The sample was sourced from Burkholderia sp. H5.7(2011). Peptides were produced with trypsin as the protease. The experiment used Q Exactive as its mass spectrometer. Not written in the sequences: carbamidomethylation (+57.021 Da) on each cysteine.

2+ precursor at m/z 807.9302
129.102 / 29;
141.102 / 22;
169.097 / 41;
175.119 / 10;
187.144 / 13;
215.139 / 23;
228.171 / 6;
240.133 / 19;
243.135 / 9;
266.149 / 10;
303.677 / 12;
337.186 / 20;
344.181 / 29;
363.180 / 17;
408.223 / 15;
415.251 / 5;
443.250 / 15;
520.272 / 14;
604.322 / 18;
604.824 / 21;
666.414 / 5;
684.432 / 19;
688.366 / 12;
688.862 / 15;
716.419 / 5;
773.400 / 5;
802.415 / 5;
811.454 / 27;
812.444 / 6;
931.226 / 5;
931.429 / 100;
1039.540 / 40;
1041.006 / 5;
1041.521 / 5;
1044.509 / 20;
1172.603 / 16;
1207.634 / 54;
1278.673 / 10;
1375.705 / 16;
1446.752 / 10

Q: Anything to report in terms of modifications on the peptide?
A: Negative.

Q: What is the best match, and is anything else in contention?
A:
- TLEVKIPAGIDDGMR (almost certain, 99%)

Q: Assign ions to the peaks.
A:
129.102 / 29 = none;
141.102 / 22 = none;
169.097 / 41 = none;
175.119 / 10 = y1;
187.144 / 13 = a2;
215.139 / 23 = b2;
228.171 / 6 = none;
240.133 / 19 = none;
243.135 / 9 = none;
266.149 / 10 = none;
303.677 / 12 = none;
337.186 / 20 = none;
344.181 / 29 = b3;
363.180 / 17 = y3;
408.223 / 15 = none;
415.251 / 5 = none;
443.250 / 15 = b4;
520.272 / 14 = none;
604.322 / 18 = none;
604.824 / 21 = none;
666.414 / 5 = b6-H2O;
684.432 / 19 = b6;
688.366 / 12 = none;
688.862 / 15 = none;
716.419 / 5 = none;
773.400 / 5 = none;
802.415 / 5 = none;
811.454 / 27 = none;
812.444 / 6 = none;
931.226 / 5 = none;
931.429 / 100 = y9;
1039.540 / 40 = none;
1041.006 / 5 = none;
1041.521 / 5 = none;
1044.509 / 20 = y10;
1172.603 / 16 = y11;
1207.634 / 54 = none;
1278.673 / 10 = none;
1375.705 / 16 = none;
1446.752 / 10 = none